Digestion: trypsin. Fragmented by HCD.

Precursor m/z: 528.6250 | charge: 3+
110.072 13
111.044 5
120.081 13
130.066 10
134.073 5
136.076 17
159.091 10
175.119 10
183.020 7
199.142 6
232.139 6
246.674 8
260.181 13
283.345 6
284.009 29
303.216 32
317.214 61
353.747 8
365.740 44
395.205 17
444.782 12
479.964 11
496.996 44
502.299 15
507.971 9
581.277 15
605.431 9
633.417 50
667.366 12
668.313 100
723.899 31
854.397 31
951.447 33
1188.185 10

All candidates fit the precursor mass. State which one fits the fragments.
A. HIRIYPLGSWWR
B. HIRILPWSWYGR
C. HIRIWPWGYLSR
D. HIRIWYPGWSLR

B, i.e. HIRILPWSWYGR.

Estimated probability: 99%
Marked peaks:
imm. H: 110.072
imm. Y: 136.076
imm. W: 159.091
y_1: 175.119
y_2: 232.139
b_5^2+: 317.214
b_6^2+: 365.740
y_3: 395.205
b_8^2+: 502.299
y_4: 581.277
b_5: 633.417
y_10^2+: 667.366
y_5: 668.313
y_11^2+: 723.899
y_6: 854.397
y_7: 951.447